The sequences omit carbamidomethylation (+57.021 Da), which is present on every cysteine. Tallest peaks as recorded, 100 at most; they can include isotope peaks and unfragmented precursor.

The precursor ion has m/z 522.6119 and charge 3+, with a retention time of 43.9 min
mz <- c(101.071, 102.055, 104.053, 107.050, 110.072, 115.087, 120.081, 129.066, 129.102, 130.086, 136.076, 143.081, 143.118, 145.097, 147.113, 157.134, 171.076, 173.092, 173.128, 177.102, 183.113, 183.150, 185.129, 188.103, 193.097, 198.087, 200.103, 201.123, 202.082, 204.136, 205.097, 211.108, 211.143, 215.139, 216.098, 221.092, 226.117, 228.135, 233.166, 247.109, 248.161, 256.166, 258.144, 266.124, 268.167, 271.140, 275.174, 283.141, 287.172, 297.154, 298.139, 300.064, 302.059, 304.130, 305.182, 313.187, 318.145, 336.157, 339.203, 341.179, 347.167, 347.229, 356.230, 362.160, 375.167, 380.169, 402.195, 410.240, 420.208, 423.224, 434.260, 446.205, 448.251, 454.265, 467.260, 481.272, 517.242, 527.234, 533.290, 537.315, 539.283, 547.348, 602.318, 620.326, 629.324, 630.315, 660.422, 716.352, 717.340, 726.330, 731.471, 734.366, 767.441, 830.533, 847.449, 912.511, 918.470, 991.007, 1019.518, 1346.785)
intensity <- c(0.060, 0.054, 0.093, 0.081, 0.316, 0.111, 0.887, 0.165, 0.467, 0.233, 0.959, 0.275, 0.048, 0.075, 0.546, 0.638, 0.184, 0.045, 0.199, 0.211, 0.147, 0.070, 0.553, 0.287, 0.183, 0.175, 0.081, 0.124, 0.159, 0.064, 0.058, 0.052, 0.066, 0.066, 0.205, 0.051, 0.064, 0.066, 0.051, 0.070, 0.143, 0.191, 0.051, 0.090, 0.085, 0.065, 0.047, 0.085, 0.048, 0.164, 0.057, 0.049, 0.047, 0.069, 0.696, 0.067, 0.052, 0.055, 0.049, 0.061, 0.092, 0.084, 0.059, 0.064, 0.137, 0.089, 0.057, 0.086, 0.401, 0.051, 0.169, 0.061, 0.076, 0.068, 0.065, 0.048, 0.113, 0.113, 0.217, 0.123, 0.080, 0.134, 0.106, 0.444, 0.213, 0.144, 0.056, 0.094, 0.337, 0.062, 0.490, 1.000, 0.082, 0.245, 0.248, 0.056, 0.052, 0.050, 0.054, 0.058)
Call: LAAAGYTAINSLDGTK
Reliability: 0.99
Elemental formula: C68H112N18O24 | Calculated mass: 1564.8097 Da | Cleavages seen: 10 of 15 | Protein: Rhodanese-like protein (TPE_1762, S6A497) | Precursor neutral mass: 1564.814 Da
Fragment annotation: 101.071 is internal AG-CO, 115.087 is internal AA-CO, 129.066 is internal AG, 129.102 is y(1)-H2O, 130.086 is y(1)-NH3, 136.076 is Y immonium, 143.081 is internal AA, 145.097 is internal TA-CO, 147.113 is y(1), 157.134 is a(2), 173.092 is internal TA, 173.128 is internal SL-CO, 183.113 is internal SL-H2O, 185.129 is b(2), 193.097 is internal GY-CO, 200.103 is internal AAG, 201.123 is internal SL, 202.082 is internal NS, 221.092 is internal GY, 228.135 is internal IN, 248.161 is y(2), 256.166 is b(3), 258.144 is y(5)-H2O 2+, 271.140 is internal AAAG, 287.172 is y(3)-H2O, 305.182 is y(3), 318.145 is internal YTA-H2O, 336.157 is internal YTA, 402.195 is y(4)-H2O, 420.208 is y(4), 533.290 is y(5), 602.318 is y(6)-H2O, 620.326 is y(6), 716.352 is y(7)-H2O, 717.340 is y(7)-NH3, 734.366 is y(7), 847.449 is y(8)
Probably co-isolated: NTVALLSSIK [z=2] - 216.098 is b(2), 347.229 is y(3), 434.260 is y(4), 547.348 is y(5), 731.471 is y(7), 830.533 is y(8)

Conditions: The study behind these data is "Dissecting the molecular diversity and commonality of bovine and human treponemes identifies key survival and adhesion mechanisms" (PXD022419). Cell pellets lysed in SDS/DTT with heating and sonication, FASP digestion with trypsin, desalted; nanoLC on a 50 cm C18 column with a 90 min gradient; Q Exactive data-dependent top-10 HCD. Proteins were cut into peptides with trypsin. The mass spectrometer was Q Exactive.